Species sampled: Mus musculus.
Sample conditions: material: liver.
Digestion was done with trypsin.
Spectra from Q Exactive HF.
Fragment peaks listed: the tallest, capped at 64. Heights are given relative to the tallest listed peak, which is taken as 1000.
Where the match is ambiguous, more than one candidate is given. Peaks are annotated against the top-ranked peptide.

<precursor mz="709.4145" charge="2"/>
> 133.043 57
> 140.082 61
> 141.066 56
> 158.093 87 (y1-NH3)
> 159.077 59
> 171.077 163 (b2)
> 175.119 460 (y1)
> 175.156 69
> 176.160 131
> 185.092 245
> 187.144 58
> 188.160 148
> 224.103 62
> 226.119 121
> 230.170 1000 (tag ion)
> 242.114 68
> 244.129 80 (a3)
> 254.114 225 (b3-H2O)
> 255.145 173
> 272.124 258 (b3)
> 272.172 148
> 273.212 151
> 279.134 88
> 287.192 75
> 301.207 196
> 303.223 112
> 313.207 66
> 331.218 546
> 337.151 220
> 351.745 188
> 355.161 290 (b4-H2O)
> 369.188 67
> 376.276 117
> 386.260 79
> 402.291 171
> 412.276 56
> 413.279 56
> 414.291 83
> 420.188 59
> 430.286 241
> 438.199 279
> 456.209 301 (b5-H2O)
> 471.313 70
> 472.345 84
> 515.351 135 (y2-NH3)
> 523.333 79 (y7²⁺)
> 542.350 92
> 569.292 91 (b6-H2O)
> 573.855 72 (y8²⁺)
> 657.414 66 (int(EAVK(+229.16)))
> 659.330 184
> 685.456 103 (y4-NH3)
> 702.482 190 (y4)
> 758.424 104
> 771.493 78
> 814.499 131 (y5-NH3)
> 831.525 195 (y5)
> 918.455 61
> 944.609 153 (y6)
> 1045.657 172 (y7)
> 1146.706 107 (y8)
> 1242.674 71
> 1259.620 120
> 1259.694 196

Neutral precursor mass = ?
1416.814 Da [(m/z − 1.00728) × 2].

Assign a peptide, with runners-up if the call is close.
  (+42.01)-AGTTTIEAVK(+229.16)R	99%
Likely interfering peptide: (+229.16)-ALGATDC(+57.02)LNPR (2+), giving y2 272.172, b2 414.291, b3 471.313, b4 542.350, y5 659.330, b6 758.424, b7 918.455